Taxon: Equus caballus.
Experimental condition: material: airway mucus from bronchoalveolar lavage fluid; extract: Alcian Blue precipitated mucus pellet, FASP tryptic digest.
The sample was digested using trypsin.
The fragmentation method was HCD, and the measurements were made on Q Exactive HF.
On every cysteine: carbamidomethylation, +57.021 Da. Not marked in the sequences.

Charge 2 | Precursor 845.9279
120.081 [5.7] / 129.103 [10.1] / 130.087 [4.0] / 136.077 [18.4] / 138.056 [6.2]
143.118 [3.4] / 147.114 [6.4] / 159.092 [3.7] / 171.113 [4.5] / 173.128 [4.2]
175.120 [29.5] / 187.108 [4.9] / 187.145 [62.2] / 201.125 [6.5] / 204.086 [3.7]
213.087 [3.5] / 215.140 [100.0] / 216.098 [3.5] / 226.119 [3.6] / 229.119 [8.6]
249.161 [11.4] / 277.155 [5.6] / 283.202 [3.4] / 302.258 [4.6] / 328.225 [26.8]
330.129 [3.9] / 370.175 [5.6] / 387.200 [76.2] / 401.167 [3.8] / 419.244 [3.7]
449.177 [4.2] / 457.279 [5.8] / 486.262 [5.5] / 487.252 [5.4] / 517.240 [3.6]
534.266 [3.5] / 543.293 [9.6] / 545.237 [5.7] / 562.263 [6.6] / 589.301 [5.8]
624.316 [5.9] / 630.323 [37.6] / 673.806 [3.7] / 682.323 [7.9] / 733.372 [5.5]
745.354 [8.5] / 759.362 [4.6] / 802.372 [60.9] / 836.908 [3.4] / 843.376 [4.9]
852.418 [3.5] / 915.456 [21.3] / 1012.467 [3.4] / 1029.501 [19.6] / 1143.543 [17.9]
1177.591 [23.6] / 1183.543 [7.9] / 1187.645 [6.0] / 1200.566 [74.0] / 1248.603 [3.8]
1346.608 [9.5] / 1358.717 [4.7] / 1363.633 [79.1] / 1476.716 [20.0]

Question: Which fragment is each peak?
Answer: {"y1 +K": 147.11, "y5": 487.25, "y6 +H": 624.32, "y8 +DI": 852.42, "y11 +PDI": 1177.59, "y11 2+": 589.30, "y12 +A": 1248.60, "y13 +D": 1363.63, "y13 2+": 682.32, "b2 +ID": 229.12, "y1-H2O": 129.10, "y1-NH3": 130.09, "y2-NH3": 187.11, "y13-NH3": 1346.61, "y13-NH3 2+": 673.81, "a2": 201.13, "precursor-H2O 2+": 836.91}

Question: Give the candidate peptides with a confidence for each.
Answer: IDVDAPDIDIHGPEGK [fairly high]

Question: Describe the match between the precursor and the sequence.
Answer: From the calculated m/z, 845.9178, an error of +12.0 ppm follows.

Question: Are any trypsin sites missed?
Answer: No missed sites.

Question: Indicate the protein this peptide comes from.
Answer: AHNAK nucleoprotein (AHNAK, A0A3Q2HJF2), residues 3249 to 3264.

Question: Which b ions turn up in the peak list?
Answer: b2.